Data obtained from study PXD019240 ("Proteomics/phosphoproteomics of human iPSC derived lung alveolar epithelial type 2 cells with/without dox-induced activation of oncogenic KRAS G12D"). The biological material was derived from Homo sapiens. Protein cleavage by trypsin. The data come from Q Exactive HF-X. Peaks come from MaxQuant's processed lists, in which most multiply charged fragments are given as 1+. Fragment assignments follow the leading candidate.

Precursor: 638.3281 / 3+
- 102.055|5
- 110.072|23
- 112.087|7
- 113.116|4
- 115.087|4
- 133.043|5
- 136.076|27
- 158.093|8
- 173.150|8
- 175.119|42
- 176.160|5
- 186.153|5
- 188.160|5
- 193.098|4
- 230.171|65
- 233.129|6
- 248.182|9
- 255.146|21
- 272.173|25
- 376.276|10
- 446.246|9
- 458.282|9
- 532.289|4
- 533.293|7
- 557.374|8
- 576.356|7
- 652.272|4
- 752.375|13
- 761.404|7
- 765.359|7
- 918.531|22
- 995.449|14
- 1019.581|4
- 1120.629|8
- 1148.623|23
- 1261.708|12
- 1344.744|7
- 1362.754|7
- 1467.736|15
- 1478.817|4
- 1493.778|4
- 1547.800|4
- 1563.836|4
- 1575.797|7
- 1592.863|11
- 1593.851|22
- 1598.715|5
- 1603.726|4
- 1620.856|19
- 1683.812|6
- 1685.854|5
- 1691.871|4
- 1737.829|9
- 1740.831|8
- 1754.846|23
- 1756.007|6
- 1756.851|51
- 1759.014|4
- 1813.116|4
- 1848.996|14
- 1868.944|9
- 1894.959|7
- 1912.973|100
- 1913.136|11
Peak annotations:
175.119 y(1)
652.272 y(5)
765.359 y(6)
995.449 y(8)
1467.736 y(10)
446.246 b(2)
918.531 b(4)
1019.581 b(5)
1148.623 b(6)
1261.708 b(7)
1362.754 b(8)
158.093 y(1)-17
1344.744 b(8)-18
1120.629 a(6)
1912.973 precursor
102.055 Imm-E
112.087 Imm-R-17
133.043 Imm-C(cam)
230.171 tag ion
Putative peptide: [+229.1629]-TDK[+229.1629]DTEITC[+57.0215]SER (firm, 99%)
Modifications: a TMT 6/10/11-plex tag on the N-terminus, a TMT 6/10/11-plex tag on K3 and carbamidomethylation on C9; Formula: C72[13C]8H135N19[15N]2O30S; Precursor error: +0.6 ppm; Intensity explained: 45%; Bonds covered: 7 of 11; Protein: Epithelial cell adhesion molecule (EPCAM, P16422)